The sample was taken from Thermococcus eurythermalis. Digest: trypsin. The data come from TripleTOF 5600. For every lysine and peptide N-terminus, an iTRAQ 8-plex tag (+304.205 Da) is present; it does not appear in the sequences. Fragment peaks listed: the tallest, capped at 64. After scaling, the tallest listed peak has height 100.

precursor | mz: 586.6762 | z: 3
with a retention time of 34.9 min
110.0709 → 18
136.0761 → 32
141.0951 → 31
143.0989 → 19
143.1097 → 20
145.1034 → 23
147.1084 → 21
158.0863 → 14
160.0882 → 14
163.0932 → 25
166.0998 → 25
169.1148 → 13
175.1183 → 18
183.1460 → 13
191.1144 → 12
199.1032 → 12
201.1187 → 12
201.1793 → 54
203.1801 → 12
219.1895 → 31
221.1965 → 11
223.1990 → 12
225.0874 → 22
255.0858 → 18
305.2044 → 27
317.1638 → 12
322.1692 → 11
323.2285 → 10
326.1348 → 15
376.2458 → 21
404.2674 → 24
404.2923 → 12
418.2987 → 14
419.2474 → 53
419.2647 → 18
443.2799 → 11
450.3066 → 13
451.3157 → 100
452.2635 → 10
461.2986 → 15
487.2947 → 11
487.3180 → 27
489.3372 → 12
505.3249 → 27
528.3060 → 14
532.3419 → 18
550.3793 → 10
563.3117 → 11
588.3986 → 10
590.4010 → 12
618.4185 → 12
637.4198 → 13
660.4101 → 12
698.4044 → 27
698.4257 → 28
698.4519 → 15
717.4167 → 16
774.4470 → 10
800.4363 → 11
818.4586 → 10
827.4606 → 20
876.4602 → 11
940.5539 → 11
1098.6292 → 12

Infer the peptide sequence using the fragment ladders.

Neutral precursor mass: 1757.007 Da, from m/z 586.6762 at charge 3+.

y series | from C-terminus | start H2O + H+ (19.018):
y1 175.1183: +156.1005 = R
y? 698.4257: +523.3074 = a gap (residues unknown)
y? 827.4606: +129.0349 = E
y? 940.5539: +113.0933 = L/I
y? 1098.6292: +158.0753 = a gap, perhaps A + S, or G + T
Subtract the last y ion from the whole peptide (MH+): 659.38 = a gap (residues unknown)

b series | from N-terminus | start H+ (1.007):
b1 419.2474: +418.2401 = N with the terminal +304.21
b2 532.3419: +113.0945 = L/I
b3 660.4101: +128.0682 = Q
b4 717.4167: +57.0066 = G
b5 818.4586: +101.0419 = T

So far the sequence reads NLQGTLE[523.3074]R, with masses in place of the unread parts. L is written for L/I.

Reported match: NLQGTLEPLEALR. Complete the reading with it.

523.3074: PLEAL, 523.301 by calculation
Whole peptide: calculated 1756.999 Da, measured 1757.007.

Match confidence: fairly high
Peak identities: 175.1183 = y1; 419.2474 = b1; 532.3419 = b2; 660.4101 = b3; 698.4257 = y6; 717.4167 = b4; 818.4586 = b5; 827.4606 = y7; 940.5539 = y8; 1098.6292 = y10